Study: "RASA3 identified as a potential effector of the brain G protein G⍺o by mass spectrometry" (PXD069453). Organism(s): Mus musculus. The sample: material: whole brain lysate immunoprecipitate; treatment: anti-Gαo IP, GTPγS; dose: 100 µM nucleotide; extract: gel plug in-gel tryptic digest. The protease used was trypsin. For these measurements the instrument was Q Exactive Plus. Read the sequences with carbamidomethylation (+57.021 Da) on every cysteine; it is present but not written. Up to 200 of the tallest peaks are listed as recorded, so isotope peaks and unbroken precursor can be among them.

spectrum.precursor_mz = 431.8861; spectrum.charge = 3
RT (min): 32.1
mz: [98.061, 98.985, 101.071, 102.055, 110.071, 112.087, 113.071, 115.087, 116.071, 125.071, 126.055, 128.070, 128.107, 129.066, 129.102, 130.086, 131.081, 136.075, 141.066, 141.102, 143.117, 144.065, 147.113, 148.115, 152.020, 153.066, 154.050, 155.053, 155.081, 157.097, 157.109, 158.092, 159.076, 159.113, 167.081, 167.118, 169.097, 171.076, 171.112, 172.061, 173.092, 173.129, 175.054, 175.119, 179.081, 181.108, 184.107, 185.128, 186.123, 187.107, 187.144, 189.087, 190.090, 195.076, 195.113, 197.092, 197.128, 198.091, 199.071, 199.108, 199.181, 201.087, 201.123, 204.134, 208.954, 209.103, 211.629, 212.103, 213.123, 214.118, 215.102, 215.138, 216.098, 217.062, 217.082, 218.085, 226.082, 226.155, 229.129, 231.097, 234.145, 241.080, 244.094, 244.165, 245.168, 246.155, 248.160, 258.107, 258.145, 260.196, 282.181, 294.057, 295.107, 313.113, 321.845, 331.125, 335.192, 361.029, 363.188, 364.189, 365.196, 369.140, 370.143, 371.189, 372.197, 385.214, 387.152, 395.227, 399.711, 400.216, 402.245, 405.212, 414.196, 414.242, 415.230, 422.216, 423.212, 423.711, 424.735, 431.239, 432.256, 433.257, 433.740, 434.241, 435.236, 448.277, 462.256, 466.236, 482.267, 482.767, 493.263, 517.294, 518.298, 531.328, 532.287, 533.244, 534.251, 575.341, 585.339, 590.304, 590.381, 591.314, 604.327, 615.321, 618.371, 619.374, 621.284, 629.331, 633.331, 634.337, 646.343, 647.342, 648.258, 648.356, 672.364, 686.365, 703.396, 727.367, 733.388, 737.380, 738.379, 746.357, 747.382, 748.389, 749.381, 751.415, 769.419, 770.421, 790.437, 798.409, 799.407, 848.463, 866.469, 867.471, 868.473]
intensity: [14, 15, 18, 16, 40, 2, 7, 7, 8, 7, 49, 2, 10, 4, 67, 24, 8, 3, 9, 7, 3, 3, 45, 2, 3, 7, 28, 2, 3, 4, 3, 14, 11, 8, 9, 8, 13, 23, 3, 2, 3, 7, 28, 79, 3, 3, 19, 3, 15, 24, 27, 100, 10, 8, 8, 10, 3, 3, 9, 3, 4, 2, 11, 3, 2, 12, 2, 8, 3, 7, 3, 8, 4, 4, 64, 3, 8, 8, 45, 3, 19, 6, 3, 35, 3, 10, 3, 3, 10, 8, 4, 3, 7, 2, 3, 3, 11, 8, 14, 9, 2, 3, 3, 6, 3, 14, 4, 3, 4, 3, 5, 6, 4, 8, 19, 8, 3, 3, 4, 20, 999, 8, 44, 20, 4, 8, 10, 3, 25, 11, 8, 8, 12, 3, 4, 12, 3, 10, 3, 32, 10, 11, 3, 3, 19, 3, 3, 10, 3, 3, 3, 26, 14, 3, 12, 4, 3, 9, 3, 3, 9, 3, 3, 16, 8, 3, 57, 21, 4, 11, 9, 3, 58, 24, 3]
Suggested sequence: SENPPPSHLTSK
Confidence: 99%
Calculated mass: 1292.6361 Da; Bond coverage: 10 of 11; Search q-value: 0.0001; Source protein: G protein-regulated inducer of neurite outgrowth 3 (Gprin3, Q8BWS5); Protein positions: 253-264
Explained peaks: a_2 at 189.087 | y_1-H2O at 129.102 | b_2 at 217.082 | y_8 at 866.469 | y_7 at 769.419 | y_1 at 147.113 | y_8^2 at 433.740 | imm. H at 110.071 | y_9^2 at 482.267 | y_1-NH3 at 130.086 | y_8 isotope at 867.471 | y_7 isotope at 770.421 | y_8^2 isotope at 434.241 | y_2 at 234.145 | imm. E at 102.055 | y_7^2 at 385.214 | y_6 at 672.364 | y_9^2 isotope at 482.767 | y_3 at 335.192 | a_2 isotope at 190.090 | b_2-H2O at 199.071 | y_4 at 448.277 | internal PPSHL at 532.287 | y_8-H2O^2 at 424.735 | internal PSHL at 435.236 | b_2 isotope at 218.085 | y_5 at 585.339 | b_3 at 331.125 | y_8-H2O at 848.463 | internal PPSHLT at 633.331 | y_7-H2O at 751.415 | y_8 2nd isotope at 868.473 | y_9^3 at 321.845 | b_3-H2O at 313.113 | y_1 isotope at 148.115